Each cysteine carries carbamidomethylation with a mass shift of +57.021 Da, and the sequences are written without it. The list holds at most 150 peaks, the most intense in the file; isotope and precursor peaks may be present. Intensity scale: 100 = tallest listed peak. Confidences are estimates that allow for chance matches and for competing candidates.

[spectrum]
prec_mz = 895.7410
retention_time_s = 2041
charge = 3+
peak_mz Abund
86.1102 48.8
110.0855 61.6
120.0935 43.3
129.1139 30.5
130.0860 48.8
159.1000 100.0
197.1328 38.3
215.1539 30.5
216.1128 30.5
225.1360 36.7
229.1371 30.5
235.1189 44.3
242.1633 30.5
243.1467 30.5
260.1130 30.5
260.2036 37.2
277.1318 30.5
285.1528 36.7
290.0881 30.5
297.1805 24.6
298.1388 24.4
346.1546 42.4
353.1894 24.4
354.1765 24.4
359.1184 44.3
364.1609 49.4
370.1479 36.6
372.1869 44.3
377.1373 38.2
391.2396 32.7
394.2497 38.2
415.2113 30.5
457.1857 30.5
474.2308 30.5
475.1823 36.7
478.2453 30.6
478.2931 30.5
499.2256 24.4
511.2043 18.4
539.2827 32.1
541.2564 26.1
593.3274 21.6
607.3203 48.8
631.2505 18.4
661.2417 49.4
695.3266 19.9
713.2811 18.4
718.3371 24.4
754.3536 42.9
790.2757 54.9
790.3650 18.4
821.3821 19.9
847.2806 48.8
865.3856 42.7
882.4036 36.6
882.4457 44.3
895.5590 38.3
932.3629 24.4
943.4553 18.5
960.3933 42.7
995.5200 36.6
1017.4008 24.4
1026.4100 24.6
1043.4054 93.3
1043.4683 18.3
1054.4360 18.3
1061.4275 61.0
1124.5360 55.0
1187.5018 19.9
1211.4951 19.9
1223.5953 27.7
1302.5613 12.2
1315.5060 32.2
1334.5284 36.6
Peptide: CESFHEGLTWSQVEIQFESMIK
Est. probability: 0.99
Lower-ranked matches: none in contention
PTMs: only the fixed ones
Formula: C119H177N29O38S2
Precursor mass error: -8.9 ppm
Backbone bonds with an ion: 15 of 21
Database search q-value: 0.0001
Order not fixed by the main ion series: C1-E2, S3-H5, W10-S11, E18-S19, I21-K22
Fragment matches: 1043.41 [b9-18], 1061.43 [b9], 1124.54 [y9], 790.28 [b6], 661.24 [b5], 130.09 [y1-17], 607.32 [y5], 847.28 [b7], 882.45 [y7], 754.35 [y6], 865.39 [y7-17], 960.39 [b8], 260.20 [y2], 995.52 [y8], 1334.53 [b11], 391.24 [y3], 290.09 [b2], 1223.60 [y10]

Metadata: The sample: organism: Helicobacter pylori. The peptides come from proteins digested with trypsin.